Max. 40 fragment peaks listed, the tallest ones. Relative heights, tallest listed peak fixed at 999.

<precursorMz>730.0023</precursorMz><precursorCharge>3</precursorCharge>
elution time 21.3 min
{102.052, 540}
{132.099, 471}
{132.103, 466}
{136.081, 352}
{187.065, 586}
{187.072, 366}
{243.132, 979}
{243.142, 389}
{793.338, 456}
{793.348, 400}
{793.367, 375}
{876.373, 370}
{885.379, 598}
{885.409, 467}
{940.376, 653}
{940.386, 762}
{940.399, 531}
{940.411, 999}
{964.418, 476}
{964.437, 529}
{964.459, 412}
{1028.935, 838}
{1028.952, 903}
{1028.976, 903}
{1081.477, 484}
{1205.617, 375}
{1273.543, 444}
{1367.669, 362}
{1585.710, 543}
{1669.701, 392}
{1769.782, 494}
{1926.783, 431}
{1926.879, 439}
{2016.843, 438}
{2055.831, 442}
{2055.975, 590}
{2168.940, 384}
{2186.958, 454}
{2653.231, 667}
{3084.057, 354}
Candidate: GDDDWTHLSSKEVDPSTGEL
How sure: fairly high
Elemental formula: C92H138N24O38; Theoretical neutral mass: 2186.9604 Da; Error: +11.3 ppm; Intensity explained: 23%; Bonds covered: 5 of 19; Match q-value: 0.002
Fragment ions:
y1	132.103
b8	940.376
b14 2+	793.338
b16 2+	885.379
b18 2+	964.418
b19 2+	1028.935
y2-H2O	243.132
b16-H2O 2+	876.373

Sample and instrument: The sample derives from Homo sapiens. Enzyme: none (no digestion step). Instrument = TripleTOF 5600.